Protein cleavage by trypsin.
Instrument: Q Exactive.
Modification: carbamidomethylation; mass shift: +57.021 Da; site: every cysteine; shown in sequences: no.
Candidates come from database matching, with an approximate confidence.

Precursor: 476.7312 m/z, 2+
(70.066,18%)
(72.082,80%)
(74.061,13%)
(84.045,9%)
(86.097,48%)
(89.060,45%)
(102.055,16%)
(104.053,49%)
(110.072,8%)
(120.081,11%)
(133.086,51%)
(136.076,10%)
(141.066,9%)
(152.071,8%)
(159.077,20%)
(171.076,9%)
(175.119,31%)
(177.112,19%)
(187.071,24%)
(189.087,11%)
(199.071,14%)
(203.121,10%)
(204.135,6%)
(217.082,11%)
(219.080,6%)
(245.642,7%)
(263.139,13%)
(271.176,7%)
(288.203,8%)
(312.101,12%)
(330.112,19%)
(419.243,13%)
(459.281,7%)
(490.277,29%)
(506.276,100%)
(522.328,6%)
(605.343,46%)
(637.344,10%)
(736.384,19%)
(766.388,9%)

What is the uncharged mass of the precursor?
951.448 Da, found by subtracting 1.00728 from the m/z and multiplying the difference by 2.

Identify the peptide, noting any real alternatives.
* ESMVSMLR	almost certain, 99%

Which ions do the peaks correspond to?
175.12 (y(1)) | 288.20 (y(2)) | 419.24 (y(3)) | 506.28 (y(4)) | 605.34 (y(5)) | 736.38 (y(6)) | 217.08 (b(2)) | 271.18 (y(2)-NH3) | 199.07 (b(2)-H2O) | 330.11 (b(3)-H2O) | 102.06 (a(1)) | 189.09 (a(2)) | 219.08 (SM internal) | 72.08 (imm(V)) | 84.05 (imm(E-H2O)) | 86.10 (imm(L/I)) | 104.05 (imm(M))

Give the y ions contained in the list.
y1, y2, y3, y4, y5 and y6.

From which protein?
Peptidase S16 (F7D13_02610, A0ABX6EDT2, Methylocystis rosea), residues 142 to 149; number of other genes with the same peptide: 1.

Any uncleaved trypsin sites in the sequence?
Count: 0.

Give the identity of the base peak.
The annotation at m/z 506.276 is y(4), which stands for the last 4 residues (SMLR), charge 1+.